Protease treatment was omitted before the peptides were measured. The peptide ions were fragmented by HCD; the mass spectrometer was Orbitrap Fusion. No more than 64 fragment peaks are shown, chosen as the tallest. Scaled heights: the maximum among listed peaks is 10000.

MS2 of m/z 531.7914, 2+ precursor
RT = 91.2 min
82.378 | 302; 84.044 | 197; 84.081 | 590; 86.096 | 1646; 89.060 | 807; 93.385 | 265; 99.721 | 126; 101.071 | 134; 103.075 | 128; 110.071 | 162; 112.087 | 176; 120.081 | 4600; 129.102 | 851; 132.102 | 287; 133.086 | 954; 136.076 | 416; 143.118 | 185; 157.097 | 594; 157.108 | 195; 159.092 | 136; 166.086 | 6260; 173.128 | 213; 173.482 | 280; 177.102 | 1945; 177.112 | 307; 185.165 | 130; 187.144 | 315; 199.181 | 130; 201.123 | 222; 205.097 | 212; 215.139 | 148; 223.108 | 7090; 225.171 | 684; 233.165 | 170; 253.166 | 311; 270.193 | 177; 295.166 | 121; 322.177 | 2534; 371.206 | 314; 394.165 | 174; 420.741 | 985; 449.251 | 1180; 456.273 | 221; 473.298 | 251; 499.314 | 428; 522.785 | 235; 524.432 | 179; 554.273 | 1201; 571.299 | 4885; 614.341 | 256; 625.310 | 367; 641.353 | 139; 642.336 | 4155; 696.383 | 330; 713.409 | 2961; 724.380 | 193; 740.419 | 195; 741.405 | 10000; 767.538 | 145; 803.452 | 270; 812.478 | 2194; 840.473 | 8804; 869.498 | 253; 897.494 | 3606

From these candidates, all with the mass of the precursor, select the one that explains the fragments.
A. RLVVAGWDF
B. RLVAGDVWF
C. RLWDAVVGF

Result: C, RLWDAVVGF. b and y ions matched: 4 for A, 4 for B and 13 for C.

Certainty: 0.99
Annotated peaks: 86.096: L/I immonium | 112.087: R-NH3 immonium | 120.081: F immonium | 129.102: int VG-CO | 157.097: int VG | 159.092: W immonium | 166.086: y1 | 205.097: y2-H2O | 223.108: y2 | 253.166: b2-NH3 | 270.193: b2 | 322.177: y3 | 371.206: b6(2+) | 420.741: b7(2+) | 449.251: b8(2+) | 456.273: b3 | 522.785: p-H2O(2+) | 554.273: b4-NH3 | 571.299: b4 | 614.341: a5 | 625.310: b5-NH3 | 642.336: b5 | 713.409: a6 | 724.380: b6-NH3 | 741.405: b6 | 812.478: a7 | 840.473: b7 | 869.498: a8 | 897.494: b8